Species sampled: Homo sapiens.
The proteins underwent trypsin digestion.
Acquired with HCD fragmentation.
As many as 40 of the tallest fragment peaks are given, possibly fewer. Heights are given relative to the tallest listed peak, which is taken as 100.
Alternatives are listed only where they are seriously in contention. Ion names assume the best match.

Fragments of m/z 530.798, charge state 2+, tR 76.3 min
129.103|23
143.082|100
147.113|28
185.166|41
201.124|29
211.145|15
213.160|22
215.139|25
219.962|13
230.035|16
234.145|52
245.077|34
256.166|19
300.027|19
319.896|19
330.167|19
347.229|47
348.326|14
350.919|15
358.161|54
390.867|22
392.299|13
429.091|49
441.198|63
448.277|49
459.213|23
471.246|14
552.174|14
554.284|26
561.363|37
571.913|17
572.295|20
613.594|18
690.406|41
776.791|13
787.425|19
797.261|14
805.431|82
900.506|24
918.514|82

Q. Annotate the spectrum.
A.
  147.113 y(1)
  234.145 y(2)
  347.229 y(3)
  448.277 y(4)
  561.363 y(5)
  690.406 y(6)
  805.431 y(7)
  918.514 y(8)
  143.082 b(1)
  256.166 b(2)
  129.103 y(1)-H2O
  787.425 y(7)-H2O
  900.506 y(8)-H2O
  201.124 internal LS
  215.139 internal LT
  245.077 internal DE
  358.161 internal LDE
  471.246 internal LDEL

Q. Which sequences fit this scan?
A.
1. (+43.01)-VLDELTLSK (prob. 99%)